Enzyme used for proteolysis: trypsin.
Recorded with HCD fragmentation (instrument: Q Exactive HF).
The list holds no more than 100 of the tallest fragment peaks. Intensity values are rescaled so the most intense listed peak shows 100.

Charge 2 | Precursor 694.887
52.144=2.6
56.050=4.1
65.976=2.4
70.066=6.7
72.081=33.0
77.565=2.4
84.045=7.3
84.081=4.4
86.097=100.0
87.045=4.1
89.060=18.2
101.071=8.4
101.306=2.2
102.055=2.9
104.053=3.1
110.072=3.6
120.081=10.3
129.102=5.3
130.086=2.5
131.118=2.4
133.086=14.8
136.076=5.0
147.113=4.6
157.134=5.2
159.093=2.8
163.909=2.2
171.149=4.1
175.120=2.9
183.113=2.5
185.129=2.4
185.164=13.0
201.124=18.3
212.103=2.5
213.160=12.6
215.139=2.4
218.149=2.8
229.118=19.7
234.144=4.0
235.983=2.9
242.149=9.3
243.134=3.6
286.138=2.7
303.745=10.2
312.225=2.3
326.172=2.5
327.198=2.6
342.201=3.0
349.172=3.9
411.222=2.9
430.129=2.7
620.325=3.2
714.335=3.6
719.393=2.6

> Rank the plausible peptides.
1. DLLQTVVSAIDSK (confidence 99%)

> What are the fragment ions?
y1 (147.113); y2 (234.144); y3 (349.172); y6 (620.325); y7 (719.393); b2 (229.118); b3 (342.201); y1-H2O (129.102); y1-NH3 (130.086); a2 (201.124); internal-AI-CO (157.134); internal-AI (185.129); internal-LQ (242.149); imm(V) (72.081); imm(Q-NH3) (84.045); imm(K-NH3) (84.081); imm(L/I) (86.097); imm(Q) (101.071)

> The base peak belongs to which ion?
The ion observed at m/z 86.097 is imm(L/I). It represents the immonium ion of leucine or isoleucine.

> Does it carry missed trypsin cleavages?
None present.

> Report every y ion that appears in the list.
y1, y2, y3, y6 and y7.

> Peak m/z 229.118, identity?
The peak at m/z 229.118 belongs to b2, i.e. the first 2 residues (DL), charge 1+.